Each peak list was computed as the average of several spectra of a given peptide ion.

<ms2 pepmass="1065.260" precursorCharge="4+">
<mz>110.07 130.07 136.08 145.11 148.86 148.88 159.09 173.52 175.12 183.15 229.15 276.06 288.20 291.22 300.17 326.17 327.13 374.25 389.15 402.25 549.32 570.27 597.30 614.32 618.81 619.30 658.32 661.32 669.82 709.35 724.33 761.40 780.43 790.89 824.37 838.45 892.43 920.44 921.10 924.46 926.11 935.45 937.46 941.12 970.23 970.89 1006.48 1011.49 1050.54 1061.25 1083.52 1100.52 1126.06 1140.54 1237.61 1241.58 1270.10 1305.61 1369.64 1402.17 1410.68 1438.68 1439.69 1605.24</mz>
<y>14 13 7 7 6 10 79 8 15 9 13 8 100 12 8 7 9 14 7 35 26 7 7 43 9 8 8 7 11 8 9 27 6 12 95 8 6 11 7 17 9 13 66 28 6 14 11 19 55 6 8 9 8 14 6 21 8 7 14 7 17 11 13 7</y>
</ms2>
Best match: [+144.1021]-SGIFC[+57.0215]DILWSDPIDEDK[+144.1021]EEHTIQTESYFPNDIR [99%]
Mods: an iTRAQ 4-plex tag on the N-terminus, carbamidomethylation on C5 and an iTRAQ 4-plex tag on K17; Chemical formula: C183[13C]6H281N45[15N]2O63S
Fragment assignments: 110.07 is immonium H; 136.08 is immonium Y; 145.11 is intact tag; 159.09 is immonium W; 175.12 is y1; 276.06 is C[+57.0215]D internal; 288.20 is y2; 300.17 is LW internal; 326.17 is DPI internal; 327.13 is PND internal; 374.25 is a3; 389.15 is C[+57.0215]DI internal; 402.25 is b3; 549.32 is b4; 597.30 is y5-NH3; 614.32 is y5; 709.35 is b5; 761.40 is y6; 824.37 is b6; 892.43 is b20^3; 924.46 is y7; 926.11 is b21^3; 937.46 is b7; 1006.48 is b23^3; 1011.49 is y8; 1050.54 is b8; 1126.06 is y17^2; 1140.54 is y9; 1241.58 is y10; 1305.61 is y20^2; 1369.64 is y11; 1402.17 is y22-NH3^2; 1410.68 is y22^2; 1438.68 is b11; 1439.69 is b11 isotope

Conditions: The biological source of the sample is Plasmodium falciparum. Fragmentation technique: HCD.